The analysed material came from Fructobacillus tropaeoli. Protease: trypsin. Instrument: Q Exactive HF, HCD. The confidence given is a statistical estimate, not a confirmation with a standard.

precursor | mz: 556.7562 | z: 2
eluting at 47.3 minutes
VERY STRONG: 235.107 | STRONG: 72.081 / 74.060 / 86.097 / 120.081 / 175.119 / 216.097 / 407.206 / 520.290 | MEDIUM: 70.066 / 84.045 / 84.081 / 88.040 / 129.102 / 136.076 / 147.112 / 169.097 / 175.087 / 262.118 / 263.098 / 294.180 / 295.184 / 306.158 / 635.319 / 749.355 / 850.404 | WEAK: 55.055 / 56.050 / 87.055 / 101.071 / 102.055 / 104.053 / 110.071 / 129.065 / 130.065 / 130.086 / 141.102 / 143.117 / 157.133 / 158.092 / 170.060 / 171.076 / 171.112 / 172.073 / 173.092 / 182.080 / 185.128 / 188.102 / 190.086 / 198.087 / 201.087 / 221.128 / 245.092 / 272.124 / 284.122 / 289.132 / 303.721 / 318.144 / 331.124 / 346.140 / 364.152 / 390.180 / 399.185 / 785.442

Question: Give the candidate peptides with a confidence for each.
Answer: DFTNDLTMR
Match confidence: 99%

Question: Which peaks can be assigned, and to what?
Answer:
- 235.107: a2
- 120.081: immonium F
- 86.097: immonium L/I
- 407.206: y3
- 520.290: y4
- 216.097: int TN
- 74.060: immonium T
- 175.119: y1
- 263.098: b2
- 88.040: a1
- 635.319: y5
- 749.355: y6
- 306.158: y2
- 850.404: y7
- 331.124: int TND
- 346.140: b3-H2O
- 158.092: y1-NH3
- 104.053: immonium M
- 289.132: y2-NH3
- 390.180: y3-NH3
- 87.055: immonium N
- 198.087: int TN-H2O
- 188.102: int TN-CO
- 364.152: b3
- 245.092: b2-H2O

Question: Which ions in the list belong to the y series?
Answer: y1, y2, y3, y4, y5, y6 and y7.

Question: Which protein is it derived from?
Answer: Contains a TPM-fold domain (YgcG) (R53137_KAKDMLNK_00780, A0ABN9YRC9), residues 90 to 98.

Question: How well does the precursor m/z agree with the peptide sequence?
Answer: Theory gives m/z 556.7557; the error is then +0.9 ppm.

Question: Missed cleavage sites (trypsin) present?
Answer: No site was missed.